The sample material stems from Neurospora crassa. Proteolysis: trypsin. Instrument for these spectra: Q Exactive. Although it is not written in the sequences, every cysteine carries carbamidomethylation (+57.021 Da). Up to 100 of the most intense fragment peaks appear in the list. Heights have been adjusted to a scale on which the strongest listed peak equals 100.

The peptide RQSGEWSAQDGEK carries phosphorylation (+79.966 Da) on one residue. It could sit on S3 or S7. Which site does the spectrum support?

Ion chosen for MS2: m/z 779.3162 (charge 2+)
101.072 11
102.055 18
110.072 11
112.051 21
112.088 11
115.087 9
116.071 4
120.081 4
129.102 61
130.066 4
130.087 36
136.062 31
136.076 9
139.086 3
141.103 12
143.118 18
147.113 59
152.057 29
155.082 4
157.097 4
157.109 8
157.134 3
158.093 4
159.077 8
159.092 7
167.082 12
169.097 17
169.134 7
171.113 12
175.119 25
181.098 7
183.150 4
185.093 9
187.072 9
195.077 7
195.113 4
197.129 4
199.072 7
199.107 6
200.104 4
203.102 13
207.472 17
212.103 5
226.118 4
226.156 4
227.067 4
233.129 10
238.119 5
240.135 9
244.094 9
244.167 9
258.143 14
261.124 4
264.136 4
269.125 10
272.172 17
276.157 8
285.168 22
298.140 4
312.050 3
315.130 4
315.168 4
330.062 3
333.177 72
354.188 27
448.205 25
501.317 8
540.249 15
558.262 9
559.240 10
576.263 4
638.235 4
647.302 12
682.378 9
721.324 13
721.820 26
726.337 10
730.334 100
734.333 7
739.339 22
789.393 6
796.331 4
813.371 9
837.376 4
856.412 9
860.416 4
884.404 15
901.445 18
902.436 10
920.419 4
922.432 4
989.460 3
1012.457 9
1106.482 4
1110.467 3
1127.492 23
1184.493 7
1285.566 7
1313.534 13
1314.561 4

Ion evidence (b5 at 638.235, y7 at 734.333 and y10 at 1106.482) fits S3, not S7. The modification is on S3: RQS(+79.97)GEWSAQDGEK.

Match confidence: fairly confident, 90%
Assignments: 101.072 = Imm-Q, 102.055 = Imm-E, 112.088 = Imm-R-NH3, 129.102 = y1-H2O, 130.087 = y1-NH3, 147.113 = y1, 159.077 = internal SA, 159.092 = Imm-W, 187.072 = internal GE, 200.104 = internal AQ, 244.094 = internal QD, 258.143 = y2-H2O, 276.157 = y2, 285.168 = b2, 315.130 = internal AQD, 315.168 = y3-H2O, 333.177 = y3, 354.188 = b3-H3PO4, 448.205 = y4, 540.249 = b5-H3PO4, 558.262 = y5-H2O, 559.240 = y5-NH3, 576.263 = y5, 638.235 = b5, 647.302 = y6, 726.337 = b6-H3PO4, 730.334 = precursor-H3PO4++, 734.333 = y7, 813.371 = b7-H3PO4, 884.404 = b8-H3PO4, 920.419 = y8, 1012.457 = b9-H3PO4, 1106.482 = y10, 1127.492 = b10-H3PO4